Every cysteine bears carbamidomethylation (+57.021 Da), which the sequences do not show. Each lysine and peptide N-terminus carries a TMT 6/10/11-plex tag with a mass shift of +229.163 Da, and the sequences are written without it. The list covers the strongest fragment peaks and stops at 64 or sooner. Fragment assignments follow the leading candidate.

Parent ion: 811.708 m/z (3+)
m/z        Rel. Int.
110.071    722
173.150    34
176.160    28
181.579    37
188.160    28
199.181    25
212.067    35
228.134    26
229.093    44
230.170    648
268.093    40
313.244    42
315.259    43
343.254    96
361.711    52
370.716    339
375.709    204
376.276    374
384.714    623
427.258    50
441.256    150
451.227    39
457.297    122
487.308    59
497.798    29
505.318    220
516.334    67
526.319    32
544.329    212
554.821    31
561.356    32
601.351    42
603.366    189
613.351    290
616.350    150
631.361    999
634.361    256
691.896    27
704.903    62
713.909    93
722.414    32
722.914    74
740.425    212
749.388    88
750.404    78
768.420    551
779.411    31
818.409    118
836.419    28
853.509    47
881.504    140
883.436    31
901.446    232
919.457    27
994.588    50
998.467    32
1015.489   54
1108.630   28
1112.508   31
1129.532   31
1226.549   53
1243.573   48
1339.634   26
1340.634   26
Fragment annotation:
110.071: imm H
228.134: int IN
229.093: int NN
230.170: tag ion
315.259: a1
343.254: b1
375.709: b5-H2O++
376.276: y1
384.714: b5++
441.256: b6++
457.297: b2
487.308: y2-H2O
497.798: b7++
505.318: y2
516.334: a3
526.319: b3-H2O
544.329: b3
554.821: b8++
603.366: a4
613.351: b4-H2O
616.350: y3-H2O
631.361: b4
634.361: y3
740.425: a5
749.388: y4
750.404: b5-H2O
768.420: b5
818.409: y5-H3PO4
853.509: a6
881.504: b6
994.588: b7
1108.630: b8
Potential peptides:
#1 LNSSHIINNNT(ph)S(ph)DEEK | 99%
Monoisotopic mass: 2432.1028 Da
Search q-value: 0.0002
Species: Plasmodium falciparum
Order taken from the database: N9-S12

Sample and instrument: Sample from Plasmodium falciparum 3D7. The sample: strain: 3D7 DiCre PP7-HA:loxP; material: schizonts (saponin-lysed parasite pellet); medium: RPMI 1640 with Albumax II in human erythrocytes; extract: SMOAC phosphopeptide enrichment, basic reversed-phase fractionation; tmt channels: vehicle (DMSO) vs rapamycin-induced PP7 disruption, 5 each; fraction: fraction 4. The digesting enzyme was trypsin. Spectra were recorded on Orbitrap Eclipse using HCD fragmentation.